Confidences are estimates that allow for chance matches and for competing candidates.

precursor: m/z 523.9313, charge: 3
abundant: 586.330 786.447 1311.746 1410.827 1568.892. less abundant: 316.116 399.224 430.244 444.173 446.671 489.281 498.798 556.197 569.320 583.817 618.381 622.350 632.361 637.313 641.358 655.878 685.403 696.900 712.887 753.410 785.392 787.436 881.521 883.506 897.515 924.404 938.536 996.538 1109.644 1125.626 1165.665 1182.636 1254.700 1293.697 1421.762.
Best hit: GSEGENPLTVPGREK
Reliability: probable
Mods: none
Formula: C65H108N20O25
Backbone bonds with an ion: 5 of 14
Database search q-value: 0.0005
Protein: Rab11 family-interacting protein 1 (RAB11FIP1, Q6WKZ4)
Neutral mass: 1568.772 Da
Order not fixed by the main ion series: G1-N6, P7-L8, G12-K15
Assigned peaks: 586.330 is y5, 786.447 is y7, 881.521 is y8-18, 556.197 is b6-18, 489.281 is y4, 685.403 is y6, 498.798 is y9^2

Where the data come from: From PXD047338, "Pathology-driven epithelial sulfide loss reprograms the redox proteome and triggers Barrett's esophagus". Organism(s): Homo sapiens. Conditions of this sample: material: esophageal biopsy. Proteolytic enzyme: trypsin. Acquisition instrument: timsTOF Pro 2.